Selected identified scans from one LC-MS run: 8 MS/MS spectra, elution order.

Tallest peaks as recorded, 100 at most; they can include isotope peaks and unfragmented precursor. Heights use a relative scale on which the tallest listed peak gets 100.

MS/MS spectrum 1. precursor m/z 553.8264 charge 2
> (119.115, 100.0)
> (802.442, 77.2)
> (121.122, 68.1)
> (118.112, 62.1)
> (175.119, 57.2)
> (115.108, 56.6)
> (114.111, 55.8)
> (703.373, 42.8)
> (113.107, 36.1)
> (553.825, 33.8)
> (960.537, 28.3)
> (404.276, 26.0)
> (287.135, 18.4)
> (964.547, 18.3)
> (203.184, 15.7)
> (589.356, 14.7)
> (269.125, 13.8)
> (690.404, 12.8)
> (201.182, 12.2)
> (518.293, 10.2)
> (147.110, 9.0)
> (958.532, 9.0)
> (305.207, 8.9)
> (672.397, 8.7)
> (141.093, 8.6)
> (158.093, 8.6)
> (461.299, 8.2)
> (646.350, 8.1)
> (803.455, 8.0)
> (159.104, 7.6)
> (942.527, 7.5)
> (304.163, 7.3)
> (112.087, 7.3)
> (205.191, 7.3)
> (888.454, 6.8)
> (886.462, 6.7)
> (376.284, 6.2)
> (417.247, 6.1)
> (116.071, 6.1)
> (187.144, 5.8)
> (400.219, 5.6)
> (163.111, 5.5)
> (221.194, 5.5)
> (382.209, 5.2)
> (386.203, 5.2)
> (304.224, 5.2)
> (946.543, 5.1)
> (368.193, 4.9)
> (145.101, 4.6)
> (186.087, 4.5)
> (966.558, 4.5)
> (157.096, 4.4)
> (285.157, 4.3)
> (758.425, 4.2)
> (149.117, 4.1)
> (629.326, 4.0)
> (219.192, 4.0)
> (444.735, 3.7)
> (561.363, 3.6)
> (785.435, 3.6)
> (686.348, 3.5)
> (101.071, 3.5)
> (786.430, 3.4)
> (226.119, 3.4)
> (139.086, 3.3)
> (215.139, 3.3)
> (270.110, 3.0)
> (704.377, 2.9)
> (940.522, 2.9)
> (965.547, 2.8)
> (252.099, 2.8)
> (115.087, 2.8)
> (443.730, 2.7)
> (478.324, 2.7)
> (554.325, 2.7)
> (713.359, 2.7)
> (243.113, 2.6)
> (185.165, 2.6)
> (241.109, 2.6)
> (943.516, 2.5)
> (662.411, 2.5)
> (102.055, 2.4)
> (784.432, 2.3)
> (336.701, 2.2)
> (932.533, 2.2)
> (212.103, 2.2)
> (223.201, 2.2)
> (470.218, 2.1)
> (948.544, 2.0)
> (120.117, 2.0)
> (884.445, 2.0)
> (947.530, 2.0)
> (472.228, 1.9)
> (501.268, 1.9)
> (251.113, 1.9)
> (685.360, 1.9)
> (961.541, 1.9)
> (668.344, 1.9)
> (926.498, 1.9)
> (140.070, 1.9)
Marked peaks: y1 +R = 175.119 | y2 +E = 304.163 | y3 +I = 417.247 | y4 +T = 518.293 | y5 +Q = 646.350 | y6 +G = 703.373 | b1 +(+304.21)-V = 404.276 | b2 +G = 461.299 | b3 +Q = 589.356 | b4 +T = 690.404 | b6 +IE = 932.533 | y1-NH3 = 158.093 | y2-NH3 = 287.135 | y3-NH3 = 400.219 | y4-NH3 = 501.268 | y5-NH3 = 629.326 | y6-H2O = 685.360 | y6-NH3 = 686.348 | b4-H2O = 672.397 | a1 = 376.284 | a3 = 561.363 | a4 = 662.411 | parent²⁺ = 553.825 | immonium Q = 101.071 | immonium E = 102.055 | immonium R-NH3 = 112.087 | reporter = 113.107 | reporter = 114.111 | reporter = 115.108 | reporter = 118.112 | reporter = 119.115 | reporter = 120.117 | reporter = 121.122 | parent²⁺ 13C = 554.325 | y6 13C = 704.377
First choice: (+304.21)-VGQTIER (confident, 99%)
Order not fixed by the main ion series: none

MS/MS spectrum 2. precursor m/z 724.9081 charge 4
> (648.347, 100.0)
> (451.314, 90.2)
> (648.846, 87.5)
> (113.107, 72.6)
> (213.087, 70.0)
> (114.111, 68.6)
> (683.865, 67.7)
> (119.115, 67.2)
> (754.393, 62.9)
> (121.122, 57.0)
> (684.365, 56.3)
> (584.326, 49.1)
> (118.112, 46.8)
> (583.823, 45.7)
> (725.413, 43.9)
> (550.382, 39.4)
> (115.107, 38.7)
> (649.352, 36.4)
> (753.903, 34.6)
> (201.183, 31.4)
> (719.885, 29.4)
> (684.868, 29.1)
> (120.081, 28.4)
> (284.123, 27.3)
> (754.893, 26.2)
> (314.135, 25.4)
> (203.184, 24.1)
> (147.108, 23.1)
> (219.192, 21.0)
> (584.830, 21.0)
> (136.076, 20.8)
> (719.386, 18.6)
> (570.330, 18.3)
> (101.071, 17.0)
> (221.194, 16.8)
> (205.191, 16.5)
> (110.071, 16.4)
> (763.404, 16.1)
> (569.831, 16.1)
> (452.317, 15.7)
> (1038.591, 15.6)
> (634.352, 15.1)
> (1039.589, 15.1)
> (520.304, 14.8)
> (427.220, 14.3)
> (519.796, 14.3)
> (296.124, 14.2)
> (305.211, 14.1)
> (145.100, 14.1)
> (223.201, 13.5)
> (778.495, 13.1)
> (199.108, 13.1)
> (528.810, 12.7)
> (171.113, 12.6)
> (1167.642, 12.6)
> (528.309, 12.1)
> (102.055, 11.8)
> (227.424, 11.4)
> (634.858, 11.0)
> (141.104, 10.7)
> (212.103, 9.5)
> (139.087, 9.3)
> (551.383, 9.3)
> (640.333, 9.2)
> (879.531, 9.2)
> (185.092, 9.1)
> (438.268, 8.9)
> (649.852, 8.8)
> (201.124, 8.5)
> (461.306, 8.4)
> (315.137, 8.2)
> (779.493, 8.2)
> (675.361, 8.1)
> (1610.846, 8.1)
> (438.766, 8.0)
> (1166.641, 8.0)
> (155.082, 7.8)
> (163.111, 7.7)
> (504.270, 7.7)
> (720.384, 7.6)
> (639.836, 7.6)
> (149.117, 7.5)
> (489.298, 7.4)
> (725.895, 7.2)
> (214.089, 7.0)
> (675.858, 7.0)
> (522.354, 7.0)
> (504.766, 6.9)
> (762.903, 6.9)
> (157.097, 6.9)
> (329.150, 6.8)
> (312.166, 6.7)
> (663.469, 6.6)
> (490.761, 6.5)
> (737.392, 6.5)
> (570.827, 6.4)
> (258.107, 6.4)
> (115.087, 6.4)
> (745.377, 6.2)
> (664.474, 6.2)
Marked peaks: y1 +K(+304.21) = 451.314 | y2 +V = 550.382 | y3 +L = 663.469 | y4 +D = 778.495 | y5 +T = 879.531 | b1 +(+304.21)-R = 461.306 | b5²⁺ = 438.268 | b6 +Y = 1038.591 | b6²⁺ = 519.796 | b7 +Q = 1166.641 | b7²⁺ = 583.823 | b8²⁺ +E = 648.347 | b9²⁺ +A = 683.865 | b10²⁺ +A = 719.386 | b11²⁺ +S = 762.903 | b8-NH3²⁺ = 639.836 | b9-NH3²⁺ = 675.361 | b11-H2O²⁺ = 753.903 | b11-NH3²⁺ = 754.393 | int(PT-CO) = 171.113 | int(PD-CO) = 185.092 | int(PT) = 199.108 | int(SL) = 201.124 | int(PD) = 213.087 | int(QE) = 258.107 | int(PDA) = 284.123 | int(PTD-H2O) = 296.124 | int(PTD) = 314.135 | int(PTDL) = 427.220 | immonium Q = 101.071 | immonium E = 102.055 | immonium Y = 136.076 | tag ion = 305.211 | reporter = 113.107 | reporter = 114.111 | reporter = 115.107 | reporter = 118.112 | reporter = 119.115 | reporter = 121.122 | int(PD) 13C = 214.089 | int(PTD) 13C = 315.137 | b5²⁺ 13C = 438.766 | y1 13C = 452.317 | y2 13C = 551.383 | b7²⁺ 13C = 584.326 | b7²⁺ 13C2 = 584.830 | b8-NH3²⁺ 13C = 640.333 | b8²⁺ 13C = 648.846 | b8²⁺ 13C2 = 649.352 | b8²⁺ 13C3 = 649.852 | b9-NH3²⁺ 13C = 675.858 | b9²⁺ 13C = 684.365 | b9²⁺ 13C2 = 684.868 | b10²⁺ 13C = 719.885 | b10²⁺ 13C2 = 720.384 | b11-NH3²⁺ 13C = 754.893 | y4 13C = 779.493 | b6 13C = 1039.589
First choice: (+304.21)-RAIETYQEAASLPDAPTDLVK(+304.21) (fairly confident, 90%)
Order not fixed by the main ion series: A2-T5, L12-P16

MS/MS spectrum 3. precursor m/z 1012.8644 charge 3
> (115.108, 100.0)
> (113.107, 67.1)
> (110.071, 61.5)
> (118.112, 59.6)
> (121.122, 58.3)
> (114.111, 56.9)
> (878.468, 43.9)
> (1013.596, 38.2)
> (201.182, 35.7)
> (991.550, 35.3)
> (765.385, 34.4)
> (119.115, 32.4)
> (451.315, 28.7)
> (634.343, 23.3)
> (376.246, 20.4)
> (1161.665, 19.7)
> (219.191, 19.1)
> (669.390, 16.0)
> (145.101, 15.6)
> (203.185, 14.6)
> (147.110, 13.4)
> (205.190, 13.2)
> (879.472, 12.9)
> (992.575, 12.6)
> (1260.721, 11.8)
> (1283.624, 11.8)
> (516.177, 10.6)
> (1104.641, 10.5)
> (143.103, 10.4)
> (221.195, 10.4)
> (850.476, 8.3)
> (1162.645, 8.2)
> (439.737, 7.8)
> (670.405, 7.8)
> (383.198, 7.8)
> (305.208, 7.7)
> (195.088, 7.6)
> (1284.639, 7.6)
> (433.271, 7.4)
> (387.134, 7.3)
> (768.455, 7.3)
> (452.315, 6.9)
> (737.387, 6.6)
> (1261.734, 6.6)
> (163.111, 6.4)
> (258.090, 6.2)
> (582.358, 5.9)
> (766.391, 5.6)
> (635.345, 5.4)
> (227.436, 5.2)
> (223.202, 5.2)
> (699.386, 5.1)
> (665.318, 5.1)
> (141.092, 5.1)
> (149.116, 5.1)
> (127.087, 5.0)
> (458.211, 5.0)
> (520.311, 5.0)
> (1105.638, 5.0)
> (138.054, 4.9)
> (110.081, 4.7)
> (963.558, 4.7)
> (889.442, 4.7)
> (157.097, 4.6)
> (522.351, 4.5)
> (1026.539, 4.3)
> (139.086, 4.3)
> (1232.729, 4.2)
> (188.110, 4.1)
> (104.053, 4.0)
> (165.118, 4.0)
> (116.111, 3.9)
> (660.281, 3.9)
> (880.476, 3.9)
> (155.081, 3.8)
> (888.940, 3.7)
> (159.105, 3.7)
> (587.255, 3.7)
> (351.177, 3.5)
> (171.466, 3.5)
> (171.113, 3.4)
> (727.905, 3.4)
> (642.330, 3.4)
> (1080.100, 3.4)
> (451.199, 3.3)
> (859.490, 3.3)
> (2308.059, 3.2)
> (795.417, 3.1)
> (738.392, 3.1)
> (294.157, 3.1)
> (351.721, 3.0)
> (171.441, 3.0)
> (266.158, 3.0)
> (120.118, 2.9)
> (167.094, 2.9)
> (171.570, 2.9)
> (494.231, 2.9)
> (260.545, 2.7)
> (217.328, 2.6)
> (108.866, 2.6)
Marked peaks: y1 +K(+304.21) = 451.315 | y2 +M = 582.358 | y3 +S = 669.390 | y4 +V = 768.455 | y6 +EE = 1026.539 | y8 +PC(+57.02) = 1283.624 | y13²⁺ = 888.940 | b1 +(+304.21)-A = 376.246 | b2 +G = 433.271 | b3 +S = 520.311 | b4 +N = 634.343 | b5 +M = 765.385 | b6 +L = 878.468 | b7 +L = 991.550 | b8 +I = 1104.641 | b9 +G = 1161.665 | b10 +V = 1260.721 | b11²⁺ +H = 699.386 | b12²⁺ +G = 727.905 | a5 = 737.387 | a6 = 850.476 | a7 = 963.558 | a10 = 1232.729 | int(GP-CO) = 127.087 | int(GP) = 155.081 | int(GV) = 157.097 | int(HG-CO) = 167.094 | int(IG) = 171.113 | int(HG) = 195.088 | int(PC(+57.02)) = 258.090 | int(GVH) = 294.157 | int(GVHG) = 351.177 | int(PC(+57.02)E) = 387.134 | int(PC(+57.02)EE) = 516.177 | immonium M = 104.053 | immonium H = 110.071 | reporter = 113.107 | reporter = 114.111 | reporter = 115.108 | reporter = 116.111 | reporter = 118.112 | reporter = 119.115 | reporter = 120.118 | reporter = 121.122 | y1 13C = 452.315 | b4 13C = 635.345 | a5 13C = 738.392 | b5 13C = 766.391 | b6 13C = 879.472 | b6 13C2 = 880.476 | y13²⁺ 13C = 889.442 | b8 13C = 1105.638 | b10 13C = 1261.734
First choice: (+304.21)-AGSNMLLIGVHGPTTPC(+57.02)EEVSMK(+304.21) (confident, 99%)
Order not fixed by the main ion series: P13-T15, P16-C17

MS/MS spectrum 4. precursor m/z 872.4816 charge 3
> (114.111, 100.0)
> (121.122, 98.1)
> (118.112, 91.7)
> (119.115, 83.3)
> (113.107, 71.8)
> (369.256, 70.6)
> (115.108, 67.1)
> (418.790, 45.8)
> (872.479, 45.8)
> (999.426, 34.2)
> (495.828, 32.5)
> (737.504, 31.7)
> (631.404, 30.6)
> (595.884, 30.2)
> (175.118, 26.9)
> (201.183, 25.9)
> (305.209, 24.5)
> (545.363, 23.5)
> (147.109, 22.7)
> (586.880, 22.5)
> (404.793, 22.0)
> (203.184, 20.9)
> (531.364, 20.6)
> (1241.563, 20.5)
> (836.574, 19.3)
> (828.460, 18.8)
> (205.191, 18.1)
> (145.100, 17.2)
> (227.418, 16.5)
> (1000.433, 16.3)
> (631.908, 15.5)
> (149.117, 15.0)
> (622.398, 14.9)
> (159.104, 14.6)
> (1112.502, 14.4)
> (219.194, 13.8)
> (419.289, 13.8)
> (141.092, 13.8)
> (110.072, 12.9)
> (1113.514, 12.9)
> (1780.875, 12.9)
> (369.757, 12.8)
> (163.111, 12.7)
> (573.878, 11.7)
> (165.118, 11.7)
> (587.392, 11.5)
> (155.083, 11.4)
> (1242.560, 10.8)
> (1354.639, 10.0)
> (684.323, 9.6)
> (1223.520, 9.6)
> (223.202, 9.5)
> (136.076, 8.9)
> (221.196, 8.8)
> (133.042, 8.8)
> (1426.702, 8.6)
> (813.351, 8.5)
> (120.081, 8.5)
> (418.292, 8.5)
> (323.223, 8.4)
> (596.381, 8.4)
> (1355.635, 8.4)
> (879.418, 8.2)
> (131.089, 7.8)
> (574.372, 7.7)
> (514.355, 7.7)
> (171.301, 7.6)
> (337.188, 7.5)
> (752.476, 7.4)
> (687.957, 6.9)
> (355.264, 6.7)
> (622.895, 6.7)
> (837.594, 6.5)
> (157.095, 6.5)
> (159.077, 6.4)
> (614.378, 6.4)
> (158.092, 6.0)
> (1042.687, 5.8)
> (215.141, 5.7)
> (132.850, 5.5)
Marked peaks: y1 +R = 175.118 | y5 = 684.323 | y6 +E = 813.351 | y8 +GE = 999.426 | y9 +L = 1112.502 | y10 +E = 1241.563 | y11 +I = 1354.639 | b1 +(+304.21)-K(+304.21) = 737.504 | b1²⁺ = 369.256 | b2 +V = 836.574 | b2²⁺ = 418.790 | b4²⁺ +PG = 495.828 | b5²⁺ +V = 545.363 | b6²⁺ +T = 595.884 | b7²⁺ +A = 631.404 | b8²⁺ +I = 687.957 | b9²⁺ +E = 752.476 | y1-NH3 = 158.092 | y10-H2O = 1223.520 | b6-H2O²⁺ = 586.880 | b7-H2O²⁺ = 622.398 | parent³⁺ = 872.479 | int(PG) = 155.083 | int(GV) = 157.095 | immonium C(cam) = 133.042 | tag ion = 305.209 | reporter = 113.107 | reporter = 114.111 | reporter = 115.108 | reporter = 118.112 | reporter = 119.115 | reporter = 121.122 | b1²⁺ 13C = 369.757 | b2²⁺ 13C = 419.289 | b6²⁺ 13C = 596.381 | b7-H2O²⁺ 13C = 622.895 | b7²⁺ 13C = 631.908 | y8 13C = 1000.433 | y9 13C = 1113.514 | y10 13C = 1242.560 | y11 13C = 1355.635
First choice: (+304.21)-K(+304.21)VPGVTAIELGEETC(+57.02)TFR (confident, 99%)
Order not fixed by the main ion series: P3-G4, G11-E12, T14-F17

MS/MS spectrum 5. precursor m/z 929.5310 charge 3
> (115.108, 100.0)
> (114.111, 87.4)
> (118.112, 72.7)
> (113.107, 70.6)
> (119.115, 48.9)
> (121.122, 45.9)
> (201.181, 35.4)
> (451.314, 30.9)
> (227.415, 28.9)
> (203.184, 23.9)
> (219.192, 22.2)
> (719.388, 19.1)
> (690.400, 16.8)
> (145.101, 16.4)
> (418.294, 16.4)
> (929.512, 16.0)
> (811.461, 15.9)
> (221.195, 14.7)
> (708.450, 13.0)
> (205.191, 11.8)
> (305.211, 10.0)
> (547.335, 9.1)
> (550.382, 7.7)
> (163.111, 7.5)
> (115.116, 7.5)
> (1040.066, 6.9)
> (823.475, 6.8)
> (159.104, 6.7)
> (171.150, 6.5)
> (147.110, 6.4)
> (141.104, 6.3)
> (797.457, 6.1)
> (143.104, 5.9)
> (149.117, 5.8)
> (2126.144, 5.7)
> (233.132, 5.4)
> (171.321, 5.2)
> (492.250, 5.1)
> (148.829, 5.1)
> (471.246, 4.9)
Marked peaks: y1 +K(+304.21) = 451.314 | y2 +V = 550.382 | y4 +SA = 708.450 | y5 +D = 823.475 | b1 +(+304.21)-L = 418.294 | b2 +E = 547.335 | b4 +GD = 719.388 | b7²⁺ +LK(+304.21)D = 690.400 | b9²⁺ +LE = 811.461 | b13²⁺ = 1040.066 | tag ion = 305.211 | reporter = 113.107 | reporter = 114.111 | reporter = 115.108 | reporter = 115.116 | reporter = 118.112 | reporter = 119.115 | reporter = 121.122
First choice: (+304.21)-LEGDLK(+304.21)DLELQTDSAVK(+304.21) (confident, 99%)
Order not fixed by the main ion series: G3-D4, L5-D7, L8-E9, L10-T12, S14-A15

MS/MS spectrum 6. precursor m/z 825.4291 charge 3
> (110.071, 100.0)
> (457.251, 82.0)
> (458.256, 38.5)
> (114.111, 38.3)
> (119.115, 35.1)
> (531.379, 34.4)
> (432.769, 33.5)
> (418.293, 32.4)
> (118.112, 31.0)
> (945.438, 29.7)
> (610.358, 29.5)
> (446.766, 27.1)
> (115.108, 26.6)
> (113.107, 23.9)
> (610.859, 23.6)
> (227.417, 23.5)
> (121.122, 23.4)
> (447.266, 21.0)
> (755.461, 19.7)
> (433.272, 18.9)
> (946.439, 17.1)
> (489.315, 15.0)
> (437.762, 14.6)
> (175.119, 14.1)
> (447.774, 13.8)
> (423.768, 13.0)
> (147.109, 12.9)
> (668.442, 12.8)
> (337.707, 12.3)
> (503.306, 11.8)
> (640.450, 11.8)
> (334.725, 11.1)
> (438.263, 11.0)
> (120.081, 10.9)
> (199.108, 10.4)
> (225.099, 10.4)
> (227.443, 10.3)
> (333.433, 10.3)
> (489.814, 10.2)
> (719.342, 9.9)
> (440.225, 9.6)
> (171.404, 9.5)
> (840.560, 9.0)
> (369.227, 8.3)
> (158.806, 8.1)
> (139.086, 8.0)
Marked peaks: y1 +R = 175.119 | y4 +GPQ = 457.251 | y6 +FD = 719.342 | y8 +PE = 945.438 | b1 +(+304.21)-I = 418.293 | b2 +L = 531.379 | b3 +H = 668.442 | b3²⁺ = 334.725 | b4 +S = 755.461 | b5²⁺ +H = 446.766 | b6²⁺ +L = 503.306 | b8²⁺ +VD = 610.358 | y4-NH3 = 440.225 | b4-H2O²⁺ = 369.227 | b5-H2O²⁺ = 437.762 | a3 = 640.450 | int(HS) = 225.099 | immonium H = 110.071 | reporter = 113.107 | reporter = 114.111 | reporter = 115.108 | reporter = 118.112 | reporter = 119.115 | reporter = 121.122 | b5-H2O²⁺ 13C = 438.263 | b5²⁺ 13C = 447.266 | y4 13C = 458.256 | b8²⁺ 13C = 610.859 | y8 13C = 946.439
First choice: (+304.21)-ILHSHLVDYFPEFDGPQR (confident, 99%)
Order not fixed by the main ion series: V7-D8, Y9-F10, P11-E12, F13-D14, G15-Q17

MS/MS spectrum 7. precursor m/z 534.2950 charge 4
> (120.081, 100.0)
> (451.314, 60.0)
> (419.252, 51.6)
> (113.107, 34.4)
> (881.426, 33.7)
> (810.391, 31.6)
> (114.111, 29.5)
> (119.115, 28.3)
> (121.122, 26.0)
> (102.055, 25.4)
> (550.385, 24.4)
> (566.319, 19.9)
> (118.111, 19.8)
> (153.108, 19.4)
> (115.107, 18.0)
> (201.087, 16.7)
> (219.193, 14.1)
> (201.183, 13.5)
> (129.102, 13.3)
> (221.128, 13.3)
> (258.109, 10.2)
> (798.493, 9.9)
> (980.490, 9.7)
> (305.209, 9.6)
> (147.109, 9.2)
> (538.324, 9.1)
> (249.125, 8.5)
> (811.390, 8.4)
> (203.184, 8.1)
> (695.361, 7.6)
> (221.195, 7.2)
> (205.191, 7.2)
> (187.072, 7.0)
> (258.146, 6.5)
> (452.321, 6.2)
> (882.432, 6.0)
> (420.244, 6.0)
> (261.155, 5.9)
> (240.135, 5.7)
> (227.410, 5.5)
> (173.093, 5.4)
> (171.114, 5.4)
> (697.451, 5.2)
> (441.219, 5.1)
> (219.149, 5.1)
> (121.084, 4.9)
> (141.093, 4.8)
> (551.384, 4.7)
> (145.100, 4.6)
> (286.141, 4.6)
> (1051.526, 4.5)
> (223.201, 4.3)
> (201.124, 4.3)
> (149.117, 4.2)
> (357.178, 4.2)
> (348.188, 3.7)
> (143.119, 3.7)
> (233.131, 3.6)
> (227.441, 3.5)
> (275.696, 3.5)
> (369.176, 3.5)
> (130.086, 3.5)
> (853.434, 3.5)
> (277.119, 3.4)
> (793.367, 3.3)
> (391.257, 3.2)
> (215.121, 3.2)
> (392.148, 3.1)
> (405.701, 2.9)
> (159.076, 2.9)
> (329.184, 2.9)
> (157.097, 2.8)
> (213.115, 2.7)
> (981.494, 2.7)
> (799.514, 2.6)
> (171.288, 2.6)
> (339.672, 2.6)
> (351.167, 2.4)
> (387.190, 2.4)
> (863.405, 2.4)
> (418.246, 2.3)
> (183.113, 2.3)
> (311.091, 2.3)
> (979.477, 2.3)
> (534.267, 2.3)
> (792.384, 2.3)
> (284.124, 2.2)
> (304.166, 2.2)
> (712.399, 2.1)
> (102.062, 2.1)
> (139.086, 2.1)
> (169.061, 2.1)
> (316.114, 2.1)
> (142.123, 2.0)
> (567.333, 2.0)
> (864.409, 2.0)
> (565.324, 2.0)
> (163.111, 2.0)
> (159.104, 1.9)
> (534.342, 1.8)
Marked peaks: y1 +K(+304.21) = 451.314 | y2 +V = 550.385 | y2²⁺ = 275.696 | y3 +F = 697.451 | y4 +T = 798.493 | b1 +(+304.21)-N = 419.252 | b2 +F = 566.319 | b3 +E = 695.361 | b4 +D = 810.391 | b5 +A = 881.426 | b6 +V = 980.490 | b7 +A = 1051.526 | b4-H2O = 792.384 | b4-NH3 = 793.367 | b5-H2O = 863.405 | a1 = 391.257 | a2 = 538.324 | a5 = 853.434 | int(GV-CO) = 129.102 | int(GV) = 157.097 | int(AE) = 201.087 | int(AEG) = 258.109 | int(EDA) = 316.114 | int(VTF) = 348.188 | immonium E = 102.055 | tag ion = 305.209 | reporter = 113.107 | reporter = 114.111 | reporter = 115.107 | reporter = 118.111 | reporter = 119.115 | reporter = 121.122 | y1 13C = 452.321 | y2 13C = 551.384 | b4 13C = 811.390 | b5-H2O 13C = 864.409 | b5 13C = 882.432 | b6 13C = 981.494
First choice: (+304.21)-NFEDAVAEGVTFVK(+304.21) (confident, 99%)
Order not fixed by the main ion series: E8-V10

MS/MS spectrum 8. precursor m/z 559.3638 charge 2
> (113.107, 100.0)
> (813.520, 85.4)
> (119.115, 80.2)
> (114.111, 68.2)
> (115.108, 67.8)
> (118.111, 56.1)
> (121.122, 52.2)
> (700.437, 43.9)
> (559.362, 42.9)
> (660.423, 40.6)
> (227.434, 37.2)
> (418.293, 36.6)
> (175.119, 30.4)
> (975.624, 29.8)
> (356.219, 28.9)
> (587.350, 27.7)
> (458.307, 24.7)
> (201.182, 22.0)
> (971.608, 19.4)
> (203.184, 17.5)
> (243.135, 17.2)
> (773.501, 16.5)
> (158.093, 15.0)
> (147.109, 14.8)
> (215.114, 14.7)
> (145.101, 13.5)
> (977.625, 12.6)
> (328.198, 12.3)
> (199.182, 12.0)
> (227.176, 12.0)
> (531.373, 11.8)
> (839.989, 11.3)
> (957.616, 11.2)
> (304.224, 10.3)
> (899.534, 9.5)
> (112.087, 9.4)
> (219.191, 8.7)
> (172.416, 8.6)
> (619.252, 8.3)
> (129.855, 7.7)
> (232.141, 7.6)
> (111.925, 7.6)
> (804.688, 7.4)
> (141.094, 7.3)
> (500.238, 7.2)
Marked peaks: y1 +R = 175.119 | y2 +G = 232.141 | y4 +LI = 458.307 | y5 +E = 587.350 | y6 +L = 700.437 | b1 +(+304.21)-L = 418.293 | b2 +L = 531.373 | b3 +E = 660.423 | b4 +L = 773.501 | y1-NH3 = 158.093 | y2-NH3 = 215.114 | y3-NH3 = 328.198 | parent²⁺ = 559.362 | int(LEL) = 356.219 | immonium R-NH3 = 112.087 | reporter = 113.107 | reporter = 114.111 | reporter = 115.108 | reporter = 118.111 | reporter = 119.115 | reporter = 121.122
First choice: (+304.21)-LLELIGR (confident, 98%)
Order not fixed by the main ion series: none

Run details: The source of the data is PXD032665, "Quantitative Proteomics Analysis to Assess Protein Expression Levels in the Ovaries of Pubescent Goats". Organism: Capra hircus. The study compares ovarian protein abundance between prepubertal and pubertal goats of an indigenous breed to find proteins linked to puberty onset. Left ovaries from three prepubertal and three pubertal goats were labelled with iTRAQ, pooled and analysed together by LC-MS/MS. Conditions of this sample: strain: Anhui white goat; material: ovary; itraq mix: prepubertal and pubertal ovaries. Proteolytic enzyme: trypsin. Mass spectrometer used: Q Exactive HF.